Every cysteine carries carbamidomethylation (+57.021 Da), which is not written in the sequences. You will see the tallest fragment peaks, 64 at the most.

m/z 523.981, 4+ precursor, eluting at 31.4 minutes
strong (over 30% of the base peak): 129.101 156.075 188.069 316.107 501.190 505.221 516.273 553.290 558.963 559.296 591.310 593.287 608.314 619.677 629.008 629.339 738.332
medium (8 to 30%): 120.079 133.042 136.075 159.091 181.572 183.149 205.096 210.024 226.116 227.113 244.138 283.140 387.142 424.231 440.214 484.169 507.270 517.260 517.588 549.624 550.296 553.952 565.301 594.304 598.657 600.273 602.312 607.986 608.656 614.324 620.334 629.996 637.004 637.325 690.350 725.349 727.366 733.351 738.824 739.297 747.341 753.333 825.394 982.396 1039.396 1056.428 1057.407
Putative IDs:
1. SRYWCNDGKTPGAVNACH	0.99
Calculated mass: 2091.9003 Da
Intensity explained: 26%
Cleavages seen: 9 of 17
Measured neutral mass: 2091.895 Da
Stretches of unproven order: S1-R2, Y3-W4, C5-D7, K9-A13
Annotated peaks:
156.075,y1
316.107,y2
387.142,y3
501.190,y4
244.138,b2
593.287,b4
982.396,b7
1039.396,b8
747.341,b13²⁺
484.169,y4-NH3
227.113,b2-NH3
738.332,b13-H2O²⁺
738.824,b13-NH3²⁺
226.116,int(PGA)
133.042,Imm-C(cam)
136.075,Imm-Y
159.091,Imm-W

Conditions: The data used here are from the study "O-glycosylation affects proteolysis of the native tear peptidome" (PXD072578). Species: Homo sapiens. Sample details: material: tear fluid; extract: endogenous peptides (10 kDa filtrate). No protease digestion was performed before the peptides were measured. Tandem mass spectra were obtained on Orbitrap Eclipse by means of HCD fragmentation.